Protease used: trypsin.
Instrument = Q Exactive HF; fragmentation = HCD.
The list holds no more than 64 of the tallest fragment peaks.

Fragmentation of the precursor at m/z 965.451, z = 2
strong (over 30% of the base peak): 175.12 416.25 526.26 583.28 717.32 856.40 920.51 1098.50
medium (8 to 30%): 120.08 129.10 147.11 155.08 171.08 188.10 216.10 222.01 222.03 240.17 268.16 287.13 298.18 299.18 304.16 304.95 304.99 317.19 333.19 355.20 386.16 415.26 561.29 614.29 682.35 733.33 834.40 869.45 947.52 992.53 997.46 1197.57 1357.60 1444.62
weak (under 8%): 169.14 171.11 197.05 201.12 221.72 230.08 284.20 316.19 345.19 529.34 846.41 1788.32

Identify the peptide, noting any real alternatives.
FAPGLSC(cam)VTYTGDKEER - 99%

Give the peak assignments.
175.12 [y1]; 856.40 [y15²⁺]; 1098.50 [y9]; 1444.62 [y12]; 561.29 [y4]; 304.16 [y2]; 834.40 [y7]; 997.46 [y8]; 120.08 [imm(F)]; 268.16 [PGL internal]; 1357.60 [y11]; 733.33 [b7]; 1197.57 [b11]; 287.13 [y2-NH3]; 355.20 [PGLS internal]

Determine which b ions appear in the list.
b7 and b11.